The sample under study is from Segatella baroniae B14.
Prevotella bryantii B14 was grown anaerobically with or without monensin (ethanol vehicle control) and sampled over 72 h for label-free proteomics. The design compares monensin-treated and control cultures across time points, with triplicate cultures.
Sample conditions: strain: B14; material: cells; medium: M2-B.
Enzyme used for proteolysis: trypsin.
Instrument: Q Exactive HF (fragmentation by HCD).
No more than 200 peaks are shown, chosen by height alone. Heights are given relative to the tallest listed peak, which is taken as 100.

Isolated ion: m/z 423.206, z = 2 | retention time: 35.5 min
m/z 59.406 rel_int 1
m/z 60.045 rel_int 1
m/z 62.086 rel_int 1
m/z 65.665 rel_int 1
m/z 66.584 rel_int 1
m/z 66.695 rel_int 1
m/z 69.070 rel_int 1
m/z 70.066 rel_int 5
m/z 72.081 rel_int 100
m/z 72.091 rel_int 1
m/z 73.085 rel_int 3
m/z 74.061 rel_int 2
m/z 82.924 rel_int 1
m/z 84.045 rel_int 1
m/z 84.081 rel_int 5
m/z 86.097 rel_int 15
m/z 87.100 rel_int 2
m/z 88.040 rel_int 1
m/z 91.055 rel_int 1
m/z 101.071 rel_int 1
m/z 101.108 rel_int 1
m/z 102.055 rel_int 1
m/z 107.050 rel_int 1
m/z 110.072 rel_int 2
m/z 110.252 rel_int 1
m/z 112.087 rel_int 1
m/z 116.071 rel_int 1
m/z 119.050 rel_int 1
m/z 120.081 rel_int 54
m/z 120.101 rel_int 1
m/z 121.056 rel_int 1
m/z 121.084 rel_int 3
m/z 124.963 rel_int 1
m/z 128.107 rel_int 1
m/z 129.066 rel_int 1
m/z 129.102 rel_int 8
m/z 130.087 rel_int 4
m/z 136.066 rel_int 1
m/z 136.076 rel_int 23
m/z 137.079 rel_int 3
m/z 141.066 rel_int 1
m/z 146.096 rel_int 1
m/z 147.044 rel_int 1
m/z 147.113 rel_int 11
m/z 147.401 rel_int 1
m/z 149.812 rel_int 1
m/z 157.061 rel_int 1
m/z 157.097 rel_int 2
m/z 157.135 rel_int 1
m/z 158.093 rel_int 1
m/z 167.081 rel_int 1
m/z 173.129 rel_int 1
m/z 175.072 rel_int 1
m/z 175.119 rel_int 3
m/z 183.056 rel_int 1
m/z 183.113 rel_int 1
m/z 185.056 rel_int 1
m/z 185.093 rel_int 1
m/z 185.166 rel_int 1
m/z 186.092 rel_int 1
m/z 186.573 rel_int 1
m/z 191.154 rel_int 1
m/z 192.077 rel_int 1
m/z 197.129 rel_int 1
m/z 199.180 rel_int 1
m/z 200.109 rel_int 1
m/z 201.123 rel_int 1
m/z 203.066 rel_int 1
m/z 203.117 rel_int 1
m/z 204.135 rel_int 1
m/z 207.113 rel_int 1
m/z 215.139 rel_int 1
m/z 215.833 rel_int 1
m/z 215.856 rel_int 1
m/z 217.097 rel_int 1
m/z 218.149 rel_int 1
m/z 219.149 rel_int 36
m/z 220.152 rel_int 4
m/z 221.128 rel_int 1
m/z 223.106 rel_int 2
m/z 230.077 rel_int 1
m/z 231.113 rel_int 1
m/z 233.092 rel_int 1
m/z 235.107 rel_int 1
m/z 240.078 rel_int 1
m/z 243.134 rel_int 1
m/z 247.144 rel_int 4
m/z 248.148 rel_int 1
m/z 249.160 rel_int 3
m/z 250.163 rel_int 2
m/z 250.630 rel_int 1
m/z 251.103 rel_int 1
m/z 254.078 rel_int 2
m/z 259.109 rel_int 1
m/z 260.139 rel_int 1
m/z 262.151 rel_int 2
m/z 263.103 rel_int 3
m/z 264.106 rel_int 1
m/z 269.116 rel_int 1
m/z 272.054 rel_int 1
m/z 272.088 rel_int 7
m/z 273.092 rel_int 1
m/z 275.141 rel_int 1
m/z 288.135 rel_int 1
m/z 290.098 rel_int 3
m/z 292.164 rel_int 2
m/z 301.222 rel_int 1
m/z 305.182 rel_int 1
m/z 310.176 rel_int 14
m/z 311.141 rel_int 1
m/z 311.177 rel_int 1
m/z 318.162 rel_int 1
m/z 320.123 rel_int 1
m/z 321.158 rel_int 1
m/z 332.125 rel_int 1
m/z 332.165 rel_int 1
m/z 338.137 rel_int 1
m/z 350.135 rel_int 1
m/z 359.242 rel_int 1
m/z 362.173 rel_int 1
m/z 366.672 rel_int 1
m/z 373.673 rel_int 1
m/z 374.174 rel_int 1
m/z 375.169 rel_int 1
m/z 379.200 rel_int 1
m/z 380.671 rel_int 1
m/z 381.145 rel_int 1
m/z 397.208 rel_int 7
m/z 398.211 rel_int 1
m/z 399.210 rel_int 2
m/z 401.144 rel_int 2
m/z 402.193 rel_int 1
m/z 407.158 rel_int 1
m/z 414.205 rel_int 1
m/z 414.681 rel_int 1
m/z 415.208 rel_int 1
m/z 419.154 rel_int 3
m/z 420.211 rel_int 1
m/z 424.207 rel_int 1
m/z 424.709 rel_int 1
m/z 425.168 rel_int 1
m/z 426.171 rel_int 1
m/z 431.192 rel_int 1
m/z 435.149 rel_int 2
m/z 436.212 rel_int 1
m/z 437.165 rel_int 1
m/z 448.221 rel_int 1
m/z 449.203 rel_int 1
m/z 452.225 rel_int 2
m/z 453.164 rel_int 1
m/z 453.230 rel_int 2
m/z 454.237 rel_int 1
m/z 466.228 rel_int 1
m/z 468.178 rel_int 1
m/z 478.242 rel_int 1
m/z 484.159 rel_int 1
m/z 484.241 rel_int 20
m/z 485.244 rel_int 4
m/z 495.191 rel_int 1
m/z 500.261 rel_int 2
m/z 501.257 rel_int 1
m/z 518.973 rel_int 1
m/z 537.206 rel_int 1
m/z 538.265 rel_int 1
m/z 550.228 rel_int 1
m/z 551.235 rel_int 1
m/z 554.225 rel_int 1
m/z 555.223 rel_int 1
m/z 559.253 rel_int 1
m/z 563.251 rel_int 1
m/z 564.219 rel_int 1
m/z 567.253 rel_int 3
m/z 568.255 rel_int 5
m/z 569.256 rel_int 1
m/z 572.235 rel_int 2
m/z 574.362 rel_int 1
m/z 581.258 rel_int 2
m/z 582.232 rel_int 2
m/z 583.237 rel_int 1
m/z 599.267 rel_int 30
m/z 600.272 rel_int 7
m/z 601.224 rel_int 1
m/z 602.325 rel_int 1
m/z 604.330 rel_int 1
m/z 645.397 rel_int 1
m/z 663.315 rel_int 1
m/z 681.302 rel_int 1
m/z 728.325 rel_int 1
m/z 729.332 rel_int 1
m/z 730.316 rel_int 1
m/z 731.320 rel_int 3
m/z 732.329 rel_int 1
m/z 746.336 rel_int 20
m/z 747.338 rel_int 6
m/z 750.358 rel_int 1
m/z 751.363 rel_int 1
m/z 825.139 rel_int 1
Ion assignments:
60.045  imm(S)
72.081  imm(V)
73.085  imm(V) 13C
84.081  imm(K-NH3)
88.040  imm(D)
101.108  imm(K)
120.081  imm(F)
121.084  imm(F) 13C
129.102  y1-H2O
130.087  y1-NH3
136.076  imm(Y)
137.079  imm(Y) 13C
147.113  y1
157.061  SS-H2O internal
175.072  SS internal
185.056  DS-H2O internal
203.066  DS internal
219.149  a2
220.152  a2 13C
223.106  SY-CO internal
233.092  SY-H2O internal
235.107  FD-CO internal
247.144  b2
248.148  b2 13C
251.103  SY internal
263.103  FD internal
264.106  FD internal 13C
272.088  DSS-H2O internal
273.092  DSS-H2O internal 13C
290.098  DSS internal
292.164  y2-H2O
310.176  y2
311.177  y2 13C
320.123  SSY-H2O internal
332.125  FDS-H2O internal
338.137  SSY internal
350.135  FDS internal
362.173  b3
373.673  y6^2+
374.174  y6^2+ 13C
379.200  y3-H2O
397.208  y3
398.211  y3 13C
414.205  precursor-H2O^2+
431.192  b4-H2O
437.165  FDSS internal
449.203  b4
453.164  DSSY internal
466.228  y4-H2O
484.241  y4
485.244  y4 13C
581.258  y5-H2O
599.267  y5
600.272  y5 13C
728.325  y6-H2O
729.332  y6-H2O 13C
746.336  y6
747.338  y6 13C
Shortlist: {"VFDSSYK": "very high, 99%"}
Modified residues: none; Formula: C39H56N8O13; Calculated mass: 844.3967 Da; Intensity explained: 77%; Bond coverage: 6 of 6; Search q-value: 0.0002; Protein: Peptidyl-prolyl cis-trans isomerase (PBR_0549, D8DZT4); Position in protein: 220-226; Precursor neutral mass: 844.397 Da; Residues the ladder does not order: none